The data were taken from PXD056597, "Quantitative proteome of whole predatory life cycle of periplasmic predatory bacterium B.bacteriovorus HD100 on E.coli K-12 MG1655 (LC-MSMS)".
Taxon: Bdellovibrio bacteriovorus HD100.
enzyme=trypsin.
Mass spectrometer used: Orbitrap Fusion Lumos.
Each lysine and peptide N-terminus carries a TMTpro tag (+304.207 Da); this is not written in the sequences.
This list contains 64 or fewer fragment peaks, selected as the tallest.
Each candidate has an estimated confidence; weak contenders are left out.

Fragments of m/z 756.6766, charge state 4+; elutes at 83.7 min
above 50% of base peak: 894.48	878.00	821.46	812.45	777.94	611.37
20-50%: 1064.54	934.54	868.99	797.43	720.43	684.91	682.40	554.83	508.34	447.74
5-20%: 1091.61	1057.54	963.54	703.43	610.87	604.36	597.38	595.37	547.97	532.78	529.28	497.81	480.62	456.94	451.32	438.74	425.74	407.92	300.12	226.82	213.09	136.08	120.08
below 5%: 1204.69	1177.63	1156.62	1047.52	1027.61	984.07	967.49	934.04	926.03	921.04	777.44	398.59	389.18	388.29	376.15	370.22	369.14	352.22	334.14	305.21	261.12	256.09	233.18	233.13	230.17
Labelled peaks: 451.32 is y1 +K, 508.34 is y2 +G, 595.37 is y3 +S, 682.40 is y4 +S, 797.43 is y5 +D, 894.48 is y6 +P, 447.74 is y6²⁺, 1057.54 is y7 +Y, 529.28 is y7²⁺, 1156.62 is y8 +V, 497.81 is b4²⁺, 554.83 is b5²⁺ +N, 611.37 is b6²⁺ +I, 684.91 is b7²⁺ +F, 720.43 is b8²⁺ +A, 777.94 is b9²⁺ +D, 821.46 is b10²⁺ +S, 878.00 is b11²⁺ +L, 934.54 is b12²⁺ +L, 984.07 is b13²⁺ +V, 438.74 is y6-H2O²⁺, 812.45 is b10-H2O²⁺, 868.99 is b11-H2O²⁺, 926.03 is b12-NH3²⁺, 213.09 is internal PD, 233.13 is internal YP-CO, 261.12 is internal YP, 300.12 is internal PDS, 334.14 is internal FAD, 376.15 is internal YPD, 120.08 is immonium F, 136.08 is immonium Y, 305.21 is tag ion
Putative peptide: KAGENIFADSLLVYPDSSGK [confident, 99%]
Modifications: only the fixed ones
Formula: C118[13C]21H222N26[15N]6O41
Theoretical neutral mass: 3022.6797 Da
Precursor mass error: -0.8 ppm
Explained intensity: 81%
Cleavages seen: 16 of 19
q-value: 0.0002
Organism: Bdellovibrio bacteriovorus
Precursor neutral mass: 3022.677 Da